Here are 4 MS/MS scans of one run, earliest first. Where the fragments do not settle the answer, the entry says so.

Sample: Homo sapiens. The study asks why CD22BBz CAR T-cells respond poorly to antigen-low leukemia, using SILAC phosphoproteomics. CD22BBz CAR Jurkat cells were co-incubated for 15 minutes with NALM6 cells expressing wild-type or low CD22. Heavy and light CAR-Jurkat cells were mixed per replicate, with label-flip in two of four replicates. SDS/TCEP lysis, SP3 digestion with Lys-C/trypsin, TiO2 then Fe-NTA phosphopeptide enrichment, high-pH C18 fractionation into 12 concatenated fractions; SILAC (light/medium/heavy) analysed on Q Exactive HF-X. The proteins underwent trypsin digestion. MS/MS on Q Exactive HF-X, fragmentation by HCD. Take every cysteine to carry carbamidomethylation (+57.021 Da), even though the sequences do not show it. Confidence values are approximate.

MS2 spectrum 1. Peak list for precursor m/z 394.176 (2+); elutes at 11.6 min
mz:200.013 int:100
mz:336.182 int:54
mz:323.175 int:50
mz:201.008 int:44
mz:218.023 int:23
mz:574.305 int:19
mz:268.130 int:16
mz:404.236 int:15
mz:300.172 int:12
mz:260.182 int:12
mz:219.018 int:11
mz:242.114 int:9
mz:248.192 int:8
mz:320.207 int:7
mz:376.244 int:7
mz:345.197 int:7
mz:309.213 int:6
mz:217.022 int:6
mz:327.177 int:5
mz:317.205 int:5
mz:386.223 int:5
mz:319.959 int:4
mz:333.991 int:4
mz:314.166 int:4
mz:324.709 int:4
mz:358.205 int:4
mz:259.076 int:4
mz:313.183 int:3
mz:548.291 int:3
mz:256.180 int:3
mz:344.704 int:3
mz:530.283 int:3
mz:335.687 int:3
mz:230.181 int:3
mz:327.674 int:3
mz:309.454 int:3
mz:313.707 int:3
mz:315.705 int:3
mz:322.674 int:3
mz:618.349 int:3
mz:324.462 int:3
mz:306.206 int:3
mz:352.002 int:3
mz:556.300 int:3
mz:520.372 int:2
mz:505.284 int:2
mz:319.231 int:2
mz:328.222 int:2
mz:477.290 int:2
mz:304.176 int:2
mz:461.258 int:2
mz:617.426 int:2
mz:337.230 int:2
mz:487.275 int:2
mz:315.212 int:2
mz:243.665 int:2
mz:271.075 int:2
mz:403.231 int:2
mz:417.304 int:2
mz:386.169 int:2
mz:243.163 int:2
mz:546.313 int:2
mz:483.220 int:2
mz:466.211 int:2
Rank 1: R[Label:13C(6)]PGSTS[Phospho]P
Reliability: leaning, 75%
Explained peaks:
mz:200.013 int:100 <?>
mz:336.182 int:54 <?>
mz:323.175 int:50 <?>
mz:201.008 int:44 <?>
mz:218.023 int:23 <?>
mz:574.305 int:19 <b6-H3PO4>
mz:268.130 int:16 <?>
mz:404.236 int:15 <b4>
mz:300.172 int:12 <b3-NH3>
mz:260.182 int:12 <b2>
mz:219.018 int:11 <?>
mz:242.114 int:9 <?>
mz:248.192 int:8 <?>
mz:320.207 int:7 <?>
mz:376.244 int:7 <?>
mz:345.197 int:7 <?>
mz:309.213 int:6 <?>
mz:217.022 int:6 <?>
mz:327.177 int:5 <?>
mz:317.205 int:5 <b3>
mz:386.223 int:5 <b4-H2O>
mz:319.959 int:4 <?>
mz:333.991 int:4 <?>
mz:314.166 int:4 <?>
mz:324.709 int:4 <?>
mz:358.205 int:4 <?>
mz:259.076 int:4 <?>
mz:313.183 int:3 <?>
mz:548.291 int:3 <?>
mz:256.180 int:3 <?>
mz:344.704 int:3 <?>
mz:530.283 int:3 <?>
mz:335.687 int:3 <?>
mz:230.181 int:3 <?>
mz:327.674 int:3 <?>
mz:309.454 int:3 <?>
mz:313.707 int:3 <?>
mz:315.705 int:3 <?>
mz:322.674 int:3 <?>
mz:618.349 int:3 <?>
mz:324.462 int:3 <?>
mz:306.206 int:3 <?>
mz:352.002 int:3 <?>
mz:556.300 int:3 <?>
mz:520.372 int:2 <?>
mz:505.284 int:2 <b5>
mz:319.231 int:2 <?>
mz:328.222 int:2 <?>
mz:477.290 int:2 <a5>
mz:304.176 int:2 <?>
mz:461.258 int:2 <?>
mz:617.426 int:2 <?>
mz:337.230 int:2 <?>
mz:487.275 int:2 <b5-H2O>
mz:315.212 int:2 <?>
mz:243.665 int:2 <?>
mz:271.075 int:2 <?>
mz:403.231 int:2 <?>
mz:417.304 int:2 <?>
mz:386.169 int:2 <?>
mz:243.163 int:2 <?>
mz:546.313 int:2 <?>
mz:483.220 int:2 <?>
mz:466.211 int:2 <?>

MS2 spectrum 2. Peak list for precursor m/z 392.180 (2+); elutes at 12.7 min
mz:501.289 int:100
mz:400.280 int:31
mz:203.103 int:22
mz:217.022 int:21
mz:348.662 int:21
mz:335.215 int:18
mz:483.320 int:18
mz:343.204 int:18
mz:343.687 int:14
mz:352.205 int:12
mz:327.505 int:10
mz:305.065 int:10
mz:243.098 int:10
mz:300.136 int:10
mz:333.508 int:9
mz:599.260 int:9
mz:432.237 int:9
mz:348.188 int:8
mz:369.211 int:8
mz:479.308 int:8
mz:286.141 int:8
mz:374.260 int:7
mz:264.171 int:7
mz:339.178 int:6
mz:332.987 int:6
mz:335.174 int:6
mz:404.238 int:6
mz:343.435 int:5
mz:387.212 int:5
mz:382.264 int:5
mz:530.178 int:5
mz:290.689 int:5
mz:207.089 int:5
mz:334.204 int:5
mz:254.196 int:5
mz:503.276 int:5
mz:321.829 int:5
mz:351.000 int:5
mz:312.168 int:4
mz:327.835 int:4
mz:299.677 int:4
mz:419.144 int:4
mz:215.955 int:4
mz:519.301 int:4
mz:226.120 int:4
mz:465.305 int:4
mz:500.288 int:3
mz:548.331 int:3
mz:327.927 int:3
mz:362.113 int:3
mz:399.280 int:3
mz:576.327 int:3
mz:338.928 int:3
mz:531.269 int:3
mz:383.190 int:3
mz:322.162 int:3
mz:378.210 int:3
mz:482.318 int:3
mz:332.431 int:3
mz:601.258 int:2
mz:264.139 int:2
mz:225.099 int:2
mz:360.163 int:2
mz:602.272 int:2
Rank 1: SPPS[Phospho]PGR[Label:13C(6)]
Reliability: confident, 98%
Mods: phosphorylation on S4 and a heavy SILAC label on R7; Monoisotopic mass: 782.3419 Da
Explained peaks:
mz:501.289 int:100 <y5-H3PO4>
mz:400.280 int:31 <?>
mz:203.103 int:22 <?>
mz:217.022 int:21 <?>
mz:348.662 int:21 <y6++>
mz:335.215 int:18 <y3>
mz:483.320 int:18 <?>
mz:343.204 int:18 <?>
mz:343.687 int:14 <?>
mz:352.205 int:12 <?>
mz:327.505 int:10 <?>
mz:305.065 int:10 <?>
mz:243.098 int:10 <y4-NH3++>
mz:300.136 int:10 <y5++>
mz:333.508 int:9 <?>
mz:599.260 int:9 <y5>
mz:432.237 int:9 <?>
mz:348.188 int:8 <?>
mz:369.211 int:8 <?>
mz:479.308 int:8 <?>
mz:286.141 int:8 <?>
mz:374.260 int:7 <?>
mz:264.171 int:7 <?>
mz:339.178 int:6 <?>
mz:332.987 int:6 <?>
mz:335.174 int:6 <?>
mz:404.238 int:6 <y4-H3PO4>
mz:343.435 int:5 <?>
mz:387.212 int:5 <?>
mz:382.264 int:5 <?>
mz:530.178 int:5 <?>
mz:290.689 int:5 <?>
mz:207.089 int:5 <?>
mz:334.204 int:5 <?>
mz:254.196 int:5 <?>
mz:503.276 int:5 <?>
mz:321.829 int:5 <?>
mz:351.000 int:5 <?>
mz:312.168 int:4 <?>
mz:327.835 int:4 <?>
mz:299.677 int:4 <y6-H3PO4++>
mz:419.144 int:4 <?>
mz:215.955 int:4 <?>
mz:519.301 int:4 <?>
mz:226.120 int:4 <?>
mz:465.305 int:4 <?>
mz:500.288 int:3 <?>
mz:548.331 int:3 <?>
mz:327.927 int:3 <?>
mz:362.113 int:3 <internal PPS[Phospho]>
mz:399.280 int:3 <?>
mz:576.327 int:3 <?>
mz:338.928 int:3 <?>
mz:531.269 int:3 <?>
mz:383.190 int:3 <?>
mz:322.162 int:3 <?>
mz:378.210 int:3 <?>
mz:482.318 int:3 <?>
mz:332.431 int:3 <?>
mz:601.258 int:2 <?>
mz:264.139 int:2 <b3-H2O>
mz:225.099 int:2 <?>
mz:360.163 int:2 <?>
mz:602.272 int:2 <?>

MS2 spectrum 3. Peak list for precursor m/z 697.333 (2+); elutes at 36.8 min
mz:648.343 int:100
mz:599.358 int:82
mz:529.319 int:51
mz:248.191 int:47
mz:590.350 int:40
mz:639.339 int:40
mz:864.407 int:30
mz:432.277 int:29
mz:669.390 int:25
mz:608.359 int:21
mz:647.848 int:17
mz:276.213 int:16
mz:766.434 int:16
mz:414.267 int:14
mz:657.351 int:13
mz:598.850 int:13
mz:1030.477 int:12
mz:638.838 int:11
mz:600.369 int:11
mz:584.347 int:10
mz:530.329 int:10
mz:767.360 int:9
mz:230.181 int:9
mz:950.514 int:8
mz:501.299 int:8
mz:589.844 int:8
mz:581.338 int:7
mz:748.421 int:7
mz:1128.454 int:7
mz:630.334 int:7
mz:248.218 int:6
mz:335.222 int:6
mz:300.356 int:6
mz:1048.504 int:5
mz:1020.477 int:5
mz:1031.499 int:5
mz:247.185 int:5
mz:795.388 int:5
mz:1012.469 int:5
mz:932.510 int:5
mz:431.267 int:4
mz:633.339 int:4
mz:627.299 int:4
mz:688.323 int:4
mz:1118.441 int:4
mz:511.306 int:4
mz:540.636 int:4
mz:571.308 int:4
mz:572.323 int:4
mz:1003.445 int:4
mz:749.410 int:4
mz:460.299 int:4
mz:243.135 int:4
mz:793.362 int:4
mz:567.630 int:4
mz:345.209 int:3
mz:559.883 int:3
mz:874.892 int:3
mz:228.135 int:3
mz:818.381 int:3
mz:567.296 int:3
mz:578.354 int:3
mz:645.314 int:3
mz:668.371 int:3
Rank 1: R[Label:13C(6)]LPSS[Phospho]PAS[Phospho]PSPK[Label:2H(4)]
Reliability: confident, 98%
Mods: a heavy SILAC label on R1, phosphorylation on S5, phosphorylation on S8 and a SILAC label on K12; Monoisotopic mass: 1392.6449 Da; Protein: Band 4.1-like protein 1 (EPB41L1, Q9H4G0)
Explained peaks:
mz:648.343 int:100 <precursor-H3PO4++>
mz:599.358 int:82 <?>
mz:529.319 int:51 <b5-H3PO4>
mz:248.191 int:47 <y2>
mz:590.350 int:40 <?>
mz:639.339 int:40 <?>
mz:864.407 int:30 <b8-H3PO4>
mz:432.277 int:29 <y4>
mz:669.390 int:25 <y7-H3PO4>
mz:608.359 int:21 <?>
mz:647.848 int:17 <?>
mz:276.213 int:16 <b2>
mz:766.434 int:16 <?>
mz:414.267 int:14 <y4-H2O>
mz:657.351 int:13 <?>
mz:598.850 int:13 <?>
mz:1030.477 int:12 <?>
mz:638.838 int:11 <?>
mz:600.369 int:11 <?>
mz:584.347 int:10 <?>
mz:530.329 int:10 <?>
mz:767.360 int:9 <y7>
mz:230.181 int:9 <y2-H2O>
mz:950.514 int:8 <?>
mz:501.299 int:8 <y5-H3PO4>
mz:589.844 int:8 <?>
mz:581.338 int:7 <?>
mz:748.421 int:7 <?>
mz:1128.454 int:7 <b10-H2O>
mz:630.334 int:7 <?>
mz:248.218 int:6 <a2>
mz:335.222 int:6 <y3>
mz:300.356 int:6 <?>
mz:1048.504 int:5 <b10-H3PO4>
mz:1020.477 int:5 <y10-H3PO4>
mz:1031.499 int:5 <?>
mz:247.185 int:5 <?>
mz:795.388 int:5 <b7>
mz:1012.469 int:5 <?>
mz:932.510 int:5 <?>
mz:431.267 int:4 <?>
mz:633.339 int:4 <?>
mz:627.299 int:4 <b5>
mz:688.323 int:4 <precursor-H2O++>
mz:1118.441 int:4 <y10>
mz:511.306 int:4 <?>
mz:540.636 int:4 <?>
mz:571.308 int:4 <?>
mz:572.323 int:4 <?>
mz:1003.445 int:4 <?>
mz:749.410 int:4 <?>
mz:460.299 int:4 <b4>
mz:243.135 int:4 <?>
mz:793.362 int:4 <?>
mz:567.630 int:4 <?>
mz:345.209 int:3 <?>
mz:559.883 int:3 <?>
mz:874.892 int:3 <?>
mz:228.135 int:3 <?>
mz:818.381 int:3 <?>
mz:567.296 int:3 <?>
mz:578.354 int:3 <?>
mz:645.314 int:3 <?>
mz:668.371 int:3 <?>

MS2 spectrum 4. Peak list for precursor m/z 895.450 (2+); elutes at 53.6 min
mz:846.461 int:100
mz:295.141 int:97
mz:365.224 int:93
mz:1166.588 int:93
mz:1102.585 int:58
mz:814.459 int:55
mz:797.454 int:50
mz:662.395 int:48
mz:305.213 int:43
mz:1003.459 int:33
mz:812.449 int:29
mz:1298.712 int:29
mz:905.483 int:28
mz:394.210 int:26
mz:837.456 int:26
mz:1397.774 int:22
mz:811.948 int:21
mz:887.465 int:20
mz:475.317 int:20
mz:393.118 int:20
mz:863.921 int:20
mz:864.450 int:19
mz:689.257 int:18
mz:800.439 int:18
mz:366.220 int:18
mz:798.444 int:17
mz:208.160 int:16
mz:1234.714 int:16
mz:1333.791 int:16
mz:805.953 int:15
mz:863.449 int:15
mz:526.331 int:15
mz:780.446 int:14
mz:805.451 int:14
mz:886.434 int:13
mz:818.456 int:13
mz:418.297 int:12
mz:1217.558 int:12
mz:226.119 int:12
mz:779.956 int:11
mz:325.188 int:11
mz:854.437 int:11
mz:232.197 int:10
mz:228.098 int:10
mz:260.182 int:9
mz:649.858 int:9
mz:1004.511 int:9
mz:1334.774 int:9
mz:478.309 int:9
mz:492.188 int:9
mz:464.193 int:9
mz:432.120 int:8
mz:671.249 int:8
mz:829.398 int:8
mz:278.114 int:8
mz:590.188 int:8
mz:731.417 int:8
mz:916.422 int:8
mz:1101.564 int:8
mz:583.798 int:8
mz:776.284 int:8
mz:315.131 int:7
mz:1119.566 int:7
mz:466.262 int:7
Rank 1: S[Phospho]PQVK[Label:2H(4)]PASTM[Oxidation]GMGPLGK[Label:2H(4)]
Reliability: tentative, 45%
Close rivals: S[Phospho]PQVK[Label:2H(4)]PASTMGM[Oxidation]GPLGK[Label:2H(4)] (tentative, 40%)
Protein: Treacle protein (TCOF1, Q13428)
Explained peaks (top candidate):
mz:846.461 int:100 <precursor-H3PO4++>
mz:295.141 int:97 <b3-H3PO4>
mz:365.224 int:93 <?>
mz:1166.588 int:93 <y12>
mz:1102.585 int:58 <y12-CH4SO>
mz:814.459 int:55 <?>
mz:797.454 int:50 <?>
mz:662.395 int:48 <?>
mz:305.213 int:43 <?>
mz:1003.459 int:33 <?>
mz:812.449 int:29 <y16++ M+1>
mz:1298.712 int:29 <y13>
mz:905.483 int:28 <?>
mz:394.210 int:26 <b4-H3PO4>
mz:837.456 int:26 <?>
mz:1397.774 int:22 <y14>
mz:811.948 int:21 <y16++>
mz:887.465 int:20 <?>
mz:475.317 int:20 <y5>
mz:393.118 int:20 <b3>
mz:863.921 int:20 <?>
mz:864.450 int:19 <?>
mz:689.257 int:18 <?>
mz:800.439 int:18 <?>
mz:366.220 int:18 <?>
mz:798.444 int:17 <?>
mz:208.160 int:16 <y2>
mz:1234.714 int:16 <y13-CH4SO>
mz:1333.791 int:16 <?>
mz:805.953 int:15 <?>
mz:863.449 int:15 <precursor-CH4SO++>
mz:526.331 int:15 <b5-H3PO4>
mz:780.446 int:14 <?>
mz:805.451 int:14 <?>
mz:886.434 int:13 <precursor-H2O++>
mz:818.456 int:13 <?>
mz:418.297 int:12 <y4>
mz:1217.558 int:12 <?>
mz:226.119 int:12 <?>
mz:779.956 int:11 <?>
mz:325.188 int:11 <internal PQV>
mz:854.437 int:11 <?>
mz:232.197 int:10 <?>
mz:228.098 int:10 <?>
mz:260.182 int:9 <?>
mz:649.858 int:9 <y13++>
mz:1004.511 int:9 <?>
mz:1334.774 int:9 <?>
mz:478.309 int:9 <?>
mz:492.188 int:9 <b4>
mz:464.193 int:9 <a4>
mz:432.120 int:8 <?>
mz:671.249 int:8 <?>
mz:829.398 int:8 <?>
mz:278.114 int:8 <?>
mz:590.188 int:8 <?>
mz:731.417 int:8 <?>
mz:916.422 int:8 <?>
mz:1101.564 int:8 <?>
mz:583.798 int:8 <y12++>
mz:776.284 int:8 <?>
mz:315.131 int:7 <?>
mz:1119.566 int:7 <?>
mz:466.262 int:7 <?>